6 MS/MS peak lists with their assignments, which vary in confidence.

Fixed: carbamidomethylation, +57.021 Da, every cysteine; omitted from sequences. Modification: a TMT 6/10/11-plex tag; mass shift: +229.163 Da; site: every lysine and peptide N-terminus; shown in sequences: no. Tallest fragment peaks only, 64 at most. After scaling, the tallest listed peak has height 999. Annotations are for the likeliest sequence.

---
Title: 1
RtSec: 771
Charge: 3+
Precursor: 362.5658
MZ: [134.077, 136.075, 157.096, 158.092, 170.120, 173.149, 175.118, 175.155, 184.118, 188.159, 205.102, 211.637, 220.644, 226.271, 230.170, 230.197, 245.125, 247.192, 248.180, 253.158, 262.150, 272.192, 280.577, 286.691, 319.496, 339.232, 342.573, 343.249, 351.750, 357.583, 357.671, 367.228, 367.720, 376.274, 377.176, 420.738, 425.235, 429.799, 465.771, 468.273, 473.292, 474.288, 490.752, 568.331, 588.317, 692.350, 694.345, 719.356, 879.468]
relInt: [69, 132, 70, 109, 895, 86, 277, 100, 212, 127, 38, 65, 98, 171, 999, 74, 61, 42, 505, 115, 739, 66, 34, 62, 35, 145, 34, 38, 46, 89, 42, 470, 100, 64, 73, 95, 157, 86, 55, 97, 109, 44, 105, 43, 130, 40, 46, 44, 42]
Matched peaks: no ion series assigned
Possible identities: unassigned

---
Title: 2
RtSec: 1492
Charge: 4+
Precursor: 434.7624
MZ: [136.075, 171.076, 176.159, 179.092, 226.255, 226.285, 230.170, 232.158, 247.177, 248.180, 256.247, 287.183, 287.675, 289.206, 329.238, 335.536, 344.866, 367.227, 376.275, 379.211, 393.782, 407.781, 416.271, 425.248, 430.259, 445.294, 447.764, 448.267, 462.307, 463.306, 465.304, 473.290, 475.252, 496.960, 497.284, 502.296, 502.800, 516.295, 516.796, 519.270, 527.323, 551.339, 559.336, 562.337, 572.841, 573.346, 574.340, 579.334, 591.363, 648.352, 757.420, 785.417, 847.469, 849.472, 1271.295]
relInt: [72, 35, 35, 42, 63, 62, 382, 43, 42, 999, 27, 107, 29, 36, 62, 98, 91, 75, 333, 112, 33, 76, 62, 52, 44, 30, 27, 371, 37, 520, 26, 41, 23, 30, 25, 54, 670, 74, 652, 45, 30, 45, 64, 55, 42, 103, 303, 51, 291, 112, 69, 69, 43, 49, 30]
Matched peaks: no ion series assigned
Possible identities: unidentified

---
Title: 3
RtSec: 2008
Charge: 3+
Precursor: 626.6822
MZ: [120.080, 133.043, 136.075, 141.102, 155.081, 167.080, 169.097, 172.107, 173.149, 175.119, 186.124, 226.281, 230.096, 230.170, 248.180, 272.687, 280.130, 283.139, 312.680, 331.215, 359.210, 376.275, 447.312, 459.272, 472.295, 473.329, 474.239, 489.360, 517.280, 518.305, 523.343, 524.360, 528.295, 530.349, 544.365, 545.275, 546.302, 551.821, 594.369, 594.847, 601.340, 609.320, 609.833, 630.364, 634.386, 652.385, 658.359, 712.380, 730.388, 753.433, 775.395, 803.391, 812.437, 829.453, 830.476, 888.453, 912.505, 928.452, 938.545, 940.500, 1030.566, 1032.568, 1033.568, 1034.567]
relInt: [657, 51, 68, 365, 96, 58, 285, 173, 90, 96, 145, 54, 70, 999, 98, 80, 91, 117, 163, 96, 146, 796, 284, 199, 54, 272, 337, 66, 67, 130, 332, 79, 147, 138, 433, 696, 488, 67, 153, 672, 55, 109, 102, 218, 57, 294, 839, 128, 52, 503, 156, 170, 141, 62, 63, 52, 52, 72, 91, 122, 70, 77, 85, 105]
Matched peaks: no ion series assigned
Possible identities: no peptide assigned

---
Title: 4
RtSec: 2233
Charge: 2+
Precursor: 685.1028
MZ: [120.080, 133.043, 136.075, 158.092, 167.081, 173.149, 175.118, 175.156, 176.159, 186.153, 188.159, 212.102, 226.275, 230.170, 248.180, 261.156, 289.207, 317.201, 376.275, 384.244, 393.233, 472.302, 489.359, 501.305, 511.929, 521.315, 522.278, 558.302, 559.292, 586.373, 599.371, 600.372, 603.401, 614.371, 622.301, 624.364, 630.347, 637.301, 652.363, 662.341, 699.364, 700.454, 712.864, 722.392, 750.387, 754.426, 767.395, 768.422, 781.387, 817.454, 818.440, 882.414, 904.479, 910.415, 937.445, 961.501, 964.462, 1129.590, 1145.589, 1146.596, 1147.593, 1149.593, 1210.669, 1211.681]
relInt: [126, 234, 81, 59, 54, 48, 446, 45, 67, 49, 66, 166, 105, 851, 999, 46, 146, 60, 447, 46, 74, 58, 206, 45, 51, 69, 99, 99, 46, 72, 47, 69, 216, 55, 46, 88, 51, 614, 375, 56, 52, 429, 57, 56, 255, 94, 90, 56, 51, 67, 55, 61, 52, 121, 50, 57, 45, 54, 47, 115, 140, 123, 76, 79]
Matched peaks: no ion series assigned
Possible identities: no confident match

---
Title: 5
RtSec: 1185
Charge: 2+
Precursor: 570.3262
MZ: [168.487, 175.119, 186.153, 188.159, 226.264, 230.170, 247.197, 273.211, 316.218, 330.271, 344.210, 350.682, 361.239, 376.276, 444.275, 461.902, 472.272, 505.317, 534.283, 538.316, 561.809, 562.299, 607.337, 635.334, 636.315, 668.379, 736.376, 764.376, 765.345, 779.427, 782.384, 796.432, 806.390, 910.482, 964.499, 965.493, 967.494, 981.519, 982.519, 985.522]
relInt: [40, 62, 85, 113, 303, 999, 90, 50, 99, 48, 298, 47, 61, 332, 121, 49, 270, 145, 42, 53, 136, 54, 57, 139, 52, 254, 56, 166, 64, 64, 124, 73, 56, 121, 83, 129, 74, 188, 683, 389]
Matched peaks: no ion series assigned
Possible identities: unknown

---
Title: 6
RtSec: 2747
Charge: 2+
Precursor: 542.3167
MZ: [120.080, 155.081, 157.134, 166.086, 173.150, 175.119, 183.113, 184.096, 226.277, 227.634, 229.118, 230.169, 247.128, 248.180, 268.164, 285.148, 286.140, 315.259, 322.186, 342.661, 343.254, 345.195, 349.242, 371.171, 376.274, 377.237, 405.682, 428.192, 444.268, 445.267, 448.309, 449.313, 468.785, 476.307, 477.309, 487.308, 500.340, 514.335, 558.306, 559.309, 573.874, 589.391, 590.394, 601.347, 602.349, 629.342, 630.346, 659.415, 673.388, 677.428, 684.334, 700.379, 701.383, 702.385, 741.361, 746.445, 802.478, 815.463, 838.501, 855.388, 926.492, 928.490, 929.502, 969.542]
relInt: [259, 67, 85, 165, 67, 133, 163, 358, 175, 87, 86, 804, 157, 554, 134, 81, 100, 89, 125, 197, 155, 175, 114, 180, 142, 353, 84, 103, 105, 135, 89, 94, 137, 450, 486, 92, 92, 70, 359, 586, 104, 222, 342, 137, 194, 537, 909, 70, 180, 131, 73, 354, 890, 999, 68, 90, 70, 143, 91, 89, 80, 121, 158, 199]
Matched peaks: no ion series assigned
Possible identities: no confident match

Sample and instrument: Sample: Homo sapiens. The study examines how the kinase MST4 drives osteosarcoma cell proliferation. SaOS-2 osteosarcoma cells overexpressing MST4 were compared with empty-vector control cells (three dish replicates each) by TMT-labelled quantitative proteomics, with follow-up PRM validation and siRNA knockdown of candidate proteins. Sample details: strain: SaOS-2; material: osteosarcoma cells; tmt mix: MST4 overexpression and empty vector control, three replicates each. Digestion protease: trypsin. Spectra were recorded on Orbitrap Fusion using HCD fragmentation.